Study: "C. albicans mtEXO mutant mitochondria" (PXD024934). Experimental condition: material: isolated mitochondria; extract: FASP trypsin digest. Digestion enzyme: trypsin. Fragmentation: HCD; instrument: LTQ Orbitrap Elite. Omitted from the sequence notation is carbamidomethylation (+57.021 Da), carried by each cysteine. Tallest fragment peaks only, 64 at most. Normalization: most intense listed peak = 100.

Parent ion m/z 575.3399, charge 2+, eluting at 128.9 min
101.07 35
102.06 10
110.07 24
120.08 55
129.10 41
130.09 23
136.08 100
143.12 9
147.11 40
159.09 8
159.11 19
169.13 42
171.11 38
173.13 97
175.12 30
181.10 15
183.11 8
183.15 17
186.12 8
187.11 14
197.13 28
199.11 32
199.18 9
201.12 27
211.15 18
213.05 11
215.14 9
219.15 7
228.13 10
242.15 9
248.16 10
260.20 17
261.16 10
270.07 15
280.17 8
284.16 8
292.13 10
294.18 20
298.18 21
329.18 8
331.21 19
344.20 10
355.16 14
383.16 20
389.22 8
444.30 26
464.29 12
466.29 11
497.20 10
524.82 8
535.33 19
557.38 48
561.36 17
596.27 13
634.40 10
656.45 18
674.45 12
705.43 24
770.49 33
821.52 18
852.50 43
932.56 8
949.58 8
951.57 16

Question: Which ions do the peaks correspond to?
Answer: 147.11 y(1) +K, 294.18 y(2) +F, 464.29 y(4) +GL, 535.33 y(5) +A, 634.40 y(6) +V, 705.43 y(7) +A, 852.50 y(8) +F, 951.57 y(9) +V, 524.82 y(10)²⁺ +P, 199.11 b(2) +TP, 298.18 b(3) +V, 129.10 y(1)-H2O, 130.09 y(1)-NH3, 181.10 b(2)-H2O, 280.17 b(3)-H2O, 171.11 a(2), 228.13 int VAG, 242.15 int AVA, 344.20 int PVF, 389.22 int FAVA, 120.08 immonium F

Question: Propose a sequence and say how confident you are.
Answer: TPVFAVAGLFK [high]
Further peaks fit a co-eluting peptide: SLQFLTSIIK (2+, m/z 575.35): 201.12 b(2), 260.20 y(2), 329.18 b(3), 561.36 y(5), 674.45 y(6), 821.52 y(7)